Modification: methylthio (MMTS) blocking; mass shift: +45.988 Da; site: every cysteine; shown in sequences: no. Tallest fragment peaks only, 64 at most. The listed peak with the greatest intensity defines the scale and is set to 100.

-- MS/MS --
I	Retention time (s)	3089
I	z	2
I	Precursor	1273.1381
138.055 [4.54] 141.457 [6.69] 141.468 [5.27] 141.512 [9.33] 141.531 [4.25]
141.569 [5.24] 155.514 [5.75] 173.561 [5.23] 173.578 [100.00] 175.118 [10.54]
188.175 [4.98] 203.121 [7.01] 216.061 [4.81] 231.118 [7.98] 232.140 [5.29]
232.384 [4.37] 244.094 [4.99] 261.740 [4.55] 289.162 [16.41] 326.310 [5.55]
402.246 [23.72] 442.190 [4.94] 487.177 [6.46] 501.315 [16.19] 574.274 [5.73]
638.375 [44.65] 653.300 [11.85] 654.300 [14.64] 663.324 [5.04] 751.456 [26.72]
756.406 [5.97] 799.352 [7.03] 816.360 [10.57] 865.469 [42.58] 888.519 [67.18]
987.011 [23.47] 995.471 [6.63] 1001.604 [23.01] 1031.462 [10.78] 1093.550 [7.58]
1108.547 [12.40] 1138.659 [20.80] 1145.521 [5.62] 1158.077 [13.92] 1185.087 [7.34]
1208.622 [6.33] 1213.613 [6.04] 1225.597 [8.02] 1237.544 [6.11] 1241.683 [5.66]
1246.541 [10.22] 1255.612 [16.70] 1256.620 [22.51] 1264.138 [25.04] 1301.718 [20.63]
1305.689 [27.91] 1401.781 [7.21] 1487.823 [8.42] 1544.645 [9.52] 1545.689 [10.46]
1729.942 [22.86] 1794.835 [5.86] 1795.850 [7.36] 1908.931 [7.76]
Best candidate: MVVNEGADGGQSVYHIHLHVLGGR
ID confidence: very high
Modified residues: none
Molecular formula: C110H173N35O33S
Share of listed intensity explained: 53%
Cleavages seen: 16 of 23
Organism: Mus musculus
Observed mass: 2544.262 Da
Peak annotations:
  175.118 y_1
  203.121 a_2
  231.118 b_2
  232.140 y_2
  244.094 internal NE
  289.162 y_3
  402.246 y_4
  501.315 y_5
  638.375 y_6
  751.456 y_7
  816.360 b_8
  865.469 y_16++
  888.519 y_8
  987.011 y_19++
  1001.604 y_9
  1108.547 y_21++
  1138.659 y_10
  1158.077 y_22++
  1264.138 parent-H2O++
  1301.718 y_11
  1487.823 y_13
  1729.942 y_16
  1794.835 b_17
  1795.850 b_17 M+1

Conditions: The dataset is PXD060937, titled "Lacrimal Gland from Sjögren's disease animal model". Sampled organism(s): Mus musculus. Conditions of this sample: material: lacrimal gland; strain: BALB/c; health: healthy control; time: 38 weeks of age; extract: urea lysate, S-Trap tryptic digest. The digestion used trypsin. Fragmentation by HCD; spectra measured on Orbitrap Fusion ETD.